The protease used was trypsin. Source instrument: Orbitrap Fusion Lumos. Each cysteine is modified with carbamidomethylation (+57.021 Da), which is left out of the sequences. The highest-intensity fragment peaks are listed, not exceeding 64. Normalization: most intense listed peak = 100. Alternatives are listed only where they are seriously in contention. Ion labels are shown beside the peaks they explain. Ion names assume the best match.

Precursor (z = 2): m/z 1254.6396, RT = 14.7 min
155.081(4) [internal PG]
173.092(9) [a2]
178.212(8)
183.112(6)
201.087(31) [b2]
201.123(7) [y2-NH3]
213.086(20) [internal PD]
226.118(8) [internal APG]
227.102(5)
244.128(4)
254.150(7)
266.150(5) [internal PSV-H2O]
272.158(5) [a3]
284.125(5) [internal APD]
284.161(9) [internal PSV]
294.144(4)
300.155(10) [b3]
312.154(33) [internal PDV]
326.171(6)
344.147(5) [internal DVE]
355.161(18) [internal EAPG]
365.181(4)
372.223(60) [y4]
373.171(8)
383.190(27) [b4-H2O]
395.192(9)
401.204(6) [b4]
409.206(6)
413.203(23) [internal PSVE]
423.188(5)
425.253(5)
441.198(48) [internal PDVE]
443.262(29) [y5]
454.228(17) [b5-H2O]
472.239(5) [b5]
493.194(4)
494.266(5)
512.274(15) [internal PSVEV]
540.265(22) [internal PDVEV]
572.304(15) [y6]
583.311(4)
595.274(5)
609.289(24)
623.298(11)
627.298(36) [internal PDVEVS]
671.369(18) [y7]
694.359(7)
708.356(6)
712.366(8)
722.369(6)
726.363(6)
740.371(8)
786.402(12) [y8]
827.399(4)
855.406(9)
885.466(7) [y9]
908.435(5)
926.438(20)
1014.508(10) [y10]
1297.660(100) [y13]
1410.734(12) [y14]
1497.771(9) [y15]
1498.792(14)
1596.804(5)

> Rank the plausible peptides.
AEVTAPDVEVSLPSVEVDVEAPGAK 0.99

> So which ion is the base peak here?
The ion y13 gives the peak at m/z 1297.660; it corresponds to the last 13 residues (PSVEVDVEAPGAK), charge 1+.

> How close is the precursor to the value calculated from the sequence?
The calculated m/z is 1254.6394, so the error is +0.1 ppm.

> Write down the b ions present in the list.
b2, b3, b4 and b5.

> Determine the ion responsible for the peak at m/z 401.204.
At m/z 401.204 the ion is b4, which denotes the first 4 residues (AEVT), charge 1+.